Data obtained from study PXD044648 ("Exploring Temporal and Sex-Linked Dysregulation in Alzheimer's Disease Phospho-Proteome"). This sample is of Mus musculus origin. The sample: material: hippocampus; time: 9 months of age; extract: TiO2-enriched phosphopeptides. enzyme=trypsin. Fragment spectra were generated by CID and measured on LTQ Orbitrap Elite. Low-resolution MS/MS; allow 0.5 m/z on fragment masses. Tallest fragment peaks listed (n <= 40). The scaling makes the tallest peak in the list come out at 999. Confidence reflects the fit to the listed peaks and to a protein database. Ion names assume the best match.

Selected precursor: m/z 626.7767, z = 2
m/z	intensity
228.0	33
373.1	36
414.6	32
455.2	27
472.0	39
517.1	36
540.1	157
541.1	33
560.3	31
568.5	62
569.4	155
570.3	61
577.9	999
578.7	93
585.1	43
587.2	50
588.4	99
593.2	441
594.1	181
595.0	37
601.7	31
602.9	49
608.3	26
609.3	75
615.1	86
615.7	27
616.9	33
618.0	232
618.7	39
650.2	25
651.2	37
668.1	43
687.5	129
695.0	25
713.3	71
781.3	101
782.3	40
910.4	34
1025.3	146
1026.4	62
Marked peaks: 577.9 -> precursor-H3PO4(2+), 618.0 -> precursor-H2O(2+), 540.1 -> y4, 1025.3 -> y8, 781.3 -> y6, 713.3 -> b6, 1026.4 -> y8+i, 585.1 -> b5, 668.1 -> y5, 782.3 -> b7-H3PO4, 472.0 -> b4, 651.2 -> y5-NH3, 373.1 -> y3, 910.4 -> y7, 228.0 -> b2, 541.1 -> y4+i, 455.2 -> b4-NH3, 650.2 -> y5-H2O
Top hit: LNDELQS(+79.97)PEK
Estimated probability: 99%
Theoretical neutral mass: 1251.5384 Da
Mass error: +0.3 ppm
Share of listed intensity explained: 55%
Cleavages seen: 6 of 9
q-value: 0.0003
Protein: 480-kDa ankyrinG (Ank3, W6PPR4)
Organism: Mus musculus
Order taken from the database: L1-N2, P8-K10